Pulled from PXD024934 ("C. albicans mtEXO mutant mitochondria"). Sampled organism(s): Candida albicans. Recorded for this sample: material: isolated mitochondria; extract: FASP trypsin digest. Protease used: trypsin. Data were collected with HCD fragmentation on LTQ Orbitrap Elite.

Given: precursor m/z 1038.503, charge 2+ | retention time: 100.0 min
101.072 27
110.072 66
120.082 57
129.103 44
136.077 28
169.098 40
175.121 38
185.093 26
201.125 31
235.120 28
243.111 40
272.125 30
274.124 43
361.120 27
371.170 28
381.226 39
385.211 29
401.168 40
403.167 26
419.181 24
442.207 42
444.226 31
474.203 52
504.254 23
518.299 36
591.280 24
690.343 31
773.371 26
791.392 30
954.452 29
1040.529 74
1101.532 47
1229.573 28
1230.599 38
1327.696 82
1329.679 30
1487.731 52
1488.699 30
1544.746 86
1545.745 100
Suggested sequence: ISTTEPAFQFYTGDGVNTK (prob. 90%)
Modified residues: none; Formula: C93H138N22O32; Share of listed intensity explained: 45%; Source protein: Bifunctional protein GAL10 (GAL10, A0A1D8PCN0); Location: 612-630; Taxon: Candida albicans; Observed mass: 2074.991 Da; Residues whose order the peaks leave open: I1-S2, T3-E5, P6-F8, G13-D14, G15-K19
Annotation: imm. Q (101.072), imm. F (120.082), y1-H2O (129.103), imm. Y (136.077), b2 (201.125), internal DGV (272.125), b4-H2O (385.211), internal STTE (419.181), internal PAFQ (444.226), y5 (518.299), y7 (690.343), y8-H2O (773.371), y8 (791.392), y9 (954.452), y10 (1101.532), y11 (1229.573), y14 (1544.746), y14 isotope (1545.745)